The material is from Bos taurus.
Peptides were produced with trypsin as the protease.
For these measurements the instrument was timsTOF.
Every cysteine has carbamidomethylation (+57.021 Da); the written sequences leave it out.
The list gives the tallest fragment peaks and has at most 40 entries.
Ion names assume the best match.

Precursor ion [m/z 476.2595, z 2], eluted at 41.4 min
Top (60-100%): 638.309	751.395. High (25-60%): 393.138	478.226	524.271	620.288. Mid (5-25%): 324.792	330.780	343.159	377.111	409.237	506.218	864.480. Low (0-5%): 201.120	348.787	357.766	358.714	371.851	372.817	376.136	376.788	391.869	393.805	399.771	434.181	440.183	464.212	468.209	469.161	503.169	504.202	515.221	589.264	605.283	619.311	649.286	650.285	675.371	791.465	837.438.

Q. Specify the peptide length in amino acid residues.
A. Length: 8 residues.

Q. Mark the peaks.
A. y(3) +YVK 409.237, y(4) +D 524.271, y(5) +N 638.309, y(6) +I 751.395, y(7) +L 864.480, b(2) +SL 201.120, y(5)-H2O 620.288, IND internal 343.159, NDY internal 393.138, INDY internal 506.218

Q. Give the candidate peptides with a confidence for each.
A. SLINDYVK
Confidence: 0.99